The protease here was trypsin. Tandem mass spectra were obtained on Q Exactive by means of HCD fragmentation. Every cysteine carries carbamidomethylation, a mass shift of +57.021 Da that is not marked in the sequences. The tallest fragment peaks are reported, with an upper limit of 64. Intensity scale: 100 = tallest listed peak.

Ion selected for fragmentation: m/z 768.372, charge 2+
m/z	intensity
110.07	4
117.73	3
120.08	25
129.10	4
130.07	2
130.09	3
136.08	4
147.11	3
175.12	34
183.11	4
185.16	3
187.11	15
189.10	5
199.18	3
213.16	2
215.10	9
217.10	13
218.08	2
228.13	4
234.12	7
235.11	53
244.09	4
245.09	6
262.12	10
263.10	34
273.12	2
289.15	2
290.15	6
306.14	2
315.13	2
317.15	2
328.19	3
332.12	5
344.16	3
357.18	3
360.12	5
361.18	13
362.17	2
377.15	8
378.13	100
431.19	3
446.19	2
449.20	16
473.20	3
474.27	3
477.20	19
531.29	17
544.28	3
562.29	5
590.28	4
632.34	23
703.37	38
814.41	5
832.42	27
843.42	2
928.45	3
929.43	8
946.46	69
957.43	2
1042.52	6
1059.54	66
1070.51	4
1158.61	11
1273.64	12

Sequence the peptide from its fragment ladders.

Neutral precursor mass: 1534.729 Da, from m/z 768.372 at charge 2+.

y ladder from the C-terminus, baseline water + proton = 19.018:
y1 175.12: +156.10 = R
y2 290.15: +115.03 = D
y3 361.18: +71.03 = A
y4 474.27: +113.09 = L/I
y5 531.29: +57.02 = G
y6 632.34: +101.05 = T
y7 703.37: +71.03 = A
y8 832.42: +129.05 = E
y9 946.46: +114.04 = N
y10 1059.54: +113.08 = L/I
y11 1158.61: +99.07 = V
y12 1273.64: +115.03 = D
From the last y ion to the whole peptide (MH+): 262.10 = a gap that could be D + F, or M + M

b series read N-terminus first; origin at a proton (1.007):
b2 263.10: +262.09 = a gap that could be D + F, or M + M
b3 378.13: +115.03 = D
b4 477.20: +99.07 = V
b5 590.28: +113.08 = L/I

These singly charged ions give only part of the sequence: [262.09 Da]DVLNEATGLADR. Read L as L or I.

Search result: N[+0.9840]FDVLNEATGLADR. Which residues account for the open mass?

The gap of 262.09 is N[+0.9840]F, calculated 262.095.
The whole peptide comes to 1534.726 Da, against 1534.729 measured.

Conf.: near certain, 99%
Peak annotations:
  120.08 imm F
  175.12 y1+
  185.16 int(VL-CO)
  187.11 int(DV-CO)
  213.16 int(VL)
  215.10 int(DV)
  228.13 int(LN)
  235.11 a2+
  244.09 int(NE)
  245.09 b2-H2O+
  263.10 b2+
  273.12 y2-NH3+
  290.15 y2+
  315.13 int(NEA)
  328.19 int(DVL)
  344.16 y3-NH3+
  357.18 int(LNE)
  360.12 b3-H2O+
  361.18 y3+
  362.17 int(FDV)
  378.13 b3+
  449.20 a4+
  474.27 y4+
  477.20 b4+
  531.29 y5+
  562.29 a5+
  590.28 b5+
  632.34 y6+
  703.37 y7+
  814.41 y8-H2O+
  832.42 y8+
  928.45 y9-H2O+
  929.43 y9-NH3+
  946.46 y9+
  1042.52 y10-NH3+
  1059.54 y10+
  1158.61 y11+
  1273.64 y12+